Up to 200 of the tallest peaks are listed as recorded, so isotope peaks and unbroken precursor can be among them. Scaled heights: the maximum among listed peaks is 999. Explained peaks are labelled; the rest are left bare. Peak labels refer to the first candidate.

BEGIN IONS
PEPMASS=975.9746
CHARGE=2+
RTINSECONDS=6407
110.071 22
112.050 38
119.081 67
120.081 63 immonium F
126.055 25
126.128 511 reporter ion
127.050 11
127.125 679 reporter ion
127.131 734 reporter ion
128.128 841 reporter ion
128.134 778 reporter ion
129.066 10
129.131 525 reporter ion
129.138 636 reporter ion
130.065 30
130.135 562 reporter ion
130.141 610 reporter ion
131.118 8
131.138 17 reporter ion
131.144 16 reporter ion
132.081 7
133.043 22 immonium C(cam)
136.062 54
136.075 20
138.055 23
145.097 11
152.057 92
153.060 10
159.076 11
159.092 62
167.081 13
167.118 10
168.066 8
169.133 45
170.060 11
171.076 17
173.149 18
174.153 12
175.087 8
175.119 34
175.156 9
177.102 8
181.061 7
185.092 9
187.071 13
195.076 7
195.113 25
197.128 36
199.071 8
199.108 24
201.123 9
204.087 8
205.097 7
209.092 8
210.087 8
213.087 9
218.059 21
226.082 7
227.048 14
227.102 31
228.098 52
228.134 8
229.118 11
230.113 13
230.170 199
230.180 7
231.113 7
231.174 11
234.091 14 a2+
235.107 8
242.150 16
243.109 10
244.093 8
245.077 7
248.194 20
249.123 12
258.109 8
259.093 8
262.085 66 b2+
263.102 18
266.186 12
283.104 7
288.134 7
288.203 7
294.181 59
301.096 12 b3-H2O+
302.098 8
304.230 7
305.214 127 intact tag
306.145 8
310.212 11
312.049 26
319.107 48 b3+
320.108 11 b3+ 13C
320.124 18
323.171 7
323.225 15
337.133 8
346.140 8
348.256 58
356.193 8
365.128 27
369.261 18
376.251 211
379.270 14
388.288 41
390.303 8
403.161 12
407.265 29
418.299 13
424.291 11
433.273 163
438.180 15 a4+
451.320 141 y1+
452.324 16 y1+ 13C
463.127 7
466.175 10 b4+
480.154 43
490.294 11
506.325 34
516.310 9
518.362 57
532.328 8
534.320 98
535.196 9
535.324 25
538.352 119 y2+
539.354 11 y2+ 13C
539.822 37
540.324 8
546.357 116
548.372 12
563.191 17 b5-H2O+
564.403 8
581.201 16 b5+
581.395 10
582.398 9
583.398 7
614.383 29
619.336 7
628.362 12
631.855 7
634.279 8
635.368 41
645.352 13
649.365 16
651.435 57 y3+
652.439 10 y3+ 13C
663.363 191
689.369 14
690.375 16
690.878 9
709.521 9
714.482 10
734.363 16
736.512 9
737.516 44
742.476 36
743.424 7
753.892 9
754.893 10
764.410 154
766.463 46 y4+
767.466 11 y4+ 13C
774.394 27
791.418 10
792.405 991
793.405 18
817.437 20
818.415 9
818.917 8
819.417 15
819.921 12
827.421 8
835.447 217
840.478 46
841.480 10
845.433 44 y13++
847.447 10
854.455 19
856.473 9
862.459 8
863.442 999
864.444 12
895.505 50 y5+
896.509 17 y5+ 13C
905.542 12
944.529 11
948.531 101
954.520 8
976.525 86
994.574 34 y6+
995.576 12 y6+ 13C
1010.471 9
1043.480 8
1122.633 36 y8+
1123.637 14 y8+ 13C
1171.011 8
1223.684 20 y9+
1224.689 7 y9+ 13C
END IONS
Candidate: TC(+57.02)GFDFTGAVEDISK(+304.21) 0.90
PTMs: carbamidomethylation on C2 and a TMTpro tag on K15
Backbone bonds with an ion: 12 of 14
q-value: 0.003
Protein match: Aspartate aminotransferase, mitochondrial (GOT2, P00505)
Organism: Homo sapiens
Neutral mass: 1949.935 Da
Order not shown by the fragments: T1-C2, G8-A9

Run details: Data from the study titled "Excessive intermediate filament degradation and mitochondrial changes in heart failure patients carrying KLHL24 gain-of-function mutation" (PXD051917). Taxonomy: Homo sapiens. Cleaved with trypsin. Fragmentation was carried out by HCD, with Orbitrap Exploris 480 as the instrument.